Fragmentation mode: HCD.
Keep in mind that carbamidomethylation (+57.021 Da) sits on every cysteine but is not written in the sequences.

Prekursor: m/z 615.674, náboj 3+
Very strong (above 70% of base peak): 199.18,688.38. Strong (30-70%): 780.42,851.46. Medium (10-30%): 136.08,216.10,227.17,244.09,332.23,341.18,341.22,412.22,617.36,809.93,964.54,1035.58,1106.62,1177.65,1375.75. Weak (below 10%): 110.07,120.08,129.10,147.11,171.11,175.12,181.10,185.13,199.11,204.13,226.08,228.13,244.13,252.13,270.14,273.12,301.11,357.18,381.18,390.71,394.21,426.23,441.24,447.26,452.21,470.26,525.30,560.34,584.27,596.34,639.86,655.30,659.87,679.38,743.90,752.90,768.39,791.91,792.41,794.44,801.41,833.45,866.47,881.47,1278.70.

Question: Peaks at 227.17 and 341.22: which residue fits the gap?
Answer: The distance between the peaks is 114.05, which fits the residue mass of asparagine (N), 114.04.

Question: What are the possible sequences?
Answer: IINEPTAAAIAYGLDKKG, 99%

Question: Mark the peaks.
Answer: {"204.13": "y2", "332.23": "y3", "447.26": "y4", "560.34": "y5", "617.36": "y6", "780.42": "y7", "390.71": "y7^2", "851.46": "y8", "426.23": "y8^2", "964.54": "y9", "1035.58": "y10", "1106.62": "y11", "1177.65": "y12", "1278.70": "y13", "639.86": "y13^2", "1375.75": "y14", "688.38": "y14^2", "752.90": "y15^2", "809.93": "y16^2", "866.47": "y17^2", "227.17": "b2", "341.22": "b3", "470.26": "b4", "881.47": "b9", "833.45": "y8-H2O", "679.38": "y14-H2O^2", "743.90": "y15-H2O^2", "801.41": "y16-NH3^2", "199.18": "a2", "171.11": "internal GL", "181.10": "internal PT-H2O", "185.13": "internal AI", "199.11": "internal PT", "216.10": "internal NE-CO", "226.08": "internal NE-H2O", "228.13": "internal IN", "244.09": "internal NE", "244.13": "internal DK", "252.13": "internal PTA-H2O", "270.14": "internal PTA", "341.18": "internal PTAA", "357.18": "internal INE", "412.22": "internal PTAAA", "525.30": "internal PTAAAI", "136.08": "Imm-Y"}

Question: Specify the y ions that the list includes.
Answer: y2, y3, y4, y5, y6, y7, y8, y9, y10, y11, y12, y13, y14, y15, y16 and y17.

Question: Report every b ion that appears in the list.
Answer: b2, b3, b4 and b9.

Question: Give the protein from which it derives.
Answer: Heat shock-related 70 kDa protein 2 (HSPA2, P54652), residues 173 to 190.

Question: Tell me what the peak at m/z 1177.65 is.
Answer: m/z: 1177.65 | Ion: y12 | Description: the last 12 residues (AAAIAYGLDKKG), charge 1+